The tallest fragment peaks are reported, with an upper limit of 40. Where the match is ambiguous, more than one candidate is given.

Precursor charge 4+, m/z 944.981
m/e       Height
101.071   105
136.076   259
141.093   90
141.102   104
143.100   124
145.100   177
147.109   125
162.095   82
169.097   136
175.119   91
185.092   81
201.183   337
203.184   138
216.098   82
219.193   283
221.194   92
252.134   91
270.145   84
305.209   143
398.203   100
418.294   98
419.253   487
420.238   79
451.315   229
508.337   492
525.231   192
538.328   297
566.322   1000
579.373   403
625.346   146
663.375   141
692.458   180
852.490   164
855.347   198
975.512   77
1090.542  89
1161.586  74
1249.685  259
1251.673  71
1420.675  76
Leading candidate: (itraq8)-NFPPSQDASGDLYTTSSQLTLPATQC(cam)LAGK(itraq8)
Reliability: 0.90
Mods: an iTRAQ 8-plex tag on the N-terminus, carbamidomethylation on C26 and an iTRAQ 8-plex tag on K30
Elemental formula: C150[13C]14H262N42[15N]2O55S
Share of listed intensity explained: 72%
Bond coverage: 12 of 29
Protein match: Immunoglobulin heavy constant alpha 1 (IGHA1, P01876)
Protein positions: 52-81
Species: Homo sapiens
Neutral mass: 3775.895 Da
Assignments:
| m/z | ion |
|---|---|
| 101.071 | Q immonium |
| 136.076 | Y immonium |
| 141.102 | int(PA-CO) |
| 169.097 | int(PA) |
| 185.092 | int(PS) |
| 216.098 | int(SQ) |
| 252.134 | int(PAT-H2O) |
| 270.145 | int(PAT) |
| 305.209 | tag ion |
| 398.203 | int(PATQ) |
| 419.253 | b1 |
| 451.315 | y1 |
| 508.337 | y2 |
| 525.231 | int(PPSQD) |
| 538.328 | a2 |
| 566.322 | b2 |
| 579.373 | y3 |
| 625.346 | y9^2 |
| 663.375 | b3 |
| 692.458 | y4 |
| 852.490 | y5 |
| 975.512 | b6 |
| 1090.542 | b7 |
| 1161.586 | b8 |
| 1249.685 | y9 |

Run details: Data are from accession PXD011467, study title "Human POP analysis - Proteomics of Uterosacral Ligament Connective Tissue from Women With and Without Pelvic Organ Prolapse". The analysed material came from Homo sapiens. The sample: material: uterosacral ligament connective tissue. Proteolysis was carried out with trypsin. Mass spectrometer used: Q Exactive.